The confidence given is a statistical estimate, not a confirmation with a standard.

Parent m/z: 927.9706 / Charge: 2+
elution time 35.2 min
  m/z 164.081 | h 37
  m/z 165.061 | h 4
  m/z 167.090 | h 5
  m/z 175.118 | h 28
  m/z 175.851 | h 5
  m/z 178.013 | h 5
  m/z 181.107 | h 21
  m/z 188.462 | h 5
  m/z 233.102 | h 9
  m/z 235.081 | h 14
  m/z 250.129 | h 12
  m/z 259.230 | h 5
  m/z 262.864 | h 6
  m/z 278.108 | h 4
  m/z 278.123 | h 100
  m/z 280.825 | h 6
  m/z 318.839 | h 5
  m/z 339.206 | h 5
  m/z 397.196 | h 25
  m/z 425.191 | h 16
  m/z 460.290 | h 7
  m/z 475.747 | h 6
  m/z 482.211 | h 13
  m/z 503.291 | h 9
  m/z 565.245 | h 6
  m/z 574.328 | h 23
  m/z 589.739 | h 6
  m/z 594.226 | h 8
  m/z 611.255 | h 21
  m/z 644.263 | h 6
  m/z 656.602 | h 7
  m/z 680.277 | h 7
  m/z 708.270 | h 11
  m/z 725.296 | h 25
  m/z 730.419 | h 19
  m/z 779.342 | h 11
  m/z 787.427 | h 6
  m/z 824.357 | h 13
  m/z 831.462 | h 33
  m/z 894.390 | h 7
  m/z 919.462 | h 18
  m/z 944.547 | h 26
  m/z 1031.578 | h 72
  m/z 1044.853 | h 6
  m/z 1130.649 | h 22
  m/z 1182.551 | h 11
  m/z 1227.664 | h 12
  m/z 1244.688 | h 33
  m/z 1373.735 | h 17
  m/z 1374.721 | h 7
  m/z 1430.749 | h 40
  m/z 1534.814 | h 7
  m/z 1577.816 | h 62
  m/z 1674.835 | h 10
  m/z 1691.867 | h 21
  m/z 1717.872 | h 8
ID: (+26)-HNFGENVSLTGVAGGTIR
P(correct): 90%
Precursor error: -6.3 ppm | Explained intensity: 79% | Protein match: SusC-like TonB-dependent receptor (Fjoh_0403, A5FMY7) | Order not fixed by the main ion series: G14-I17
Peak assignments:
  175.118 y1+
  503.291 y5+
  574.328 y6+
  730.419 y8+
  831.462 y9+
  944.547 y10+
  1031.578 y11+
  1130.649 y12+
  1244.688 y13+
  1373.735 y14+
  1430.749 y15+
  1577.816 y16+
  1691.867 y17+
  164.081 b1+
  278.123 b2+
  425.191 b3+
  482.211 b4+
  611.255 b5+
  725.296 b6+
  824.357 b7+
  1182.551 b11+
  1227.664 y13-NH3+
  1674.835 y17-NH3+
  594.226 b5-NH3+
  708.270 b6-NH3+
  250.129 a2+
  397.196 a3+
  919.462 parent-NH3++

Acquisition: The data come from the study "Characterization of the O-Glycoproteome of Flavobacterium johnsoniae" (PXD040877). The sample comes from Flavobacterium johnsoniae UW101. Conditions of this sample: strain: UW101; material: soluble fraction; extract: SDS-PAGE gel bands, trypsin digest. The protein sample was treated with trypsin for digestion. Mass spectrometer: Orbitrap Fusion Lumos.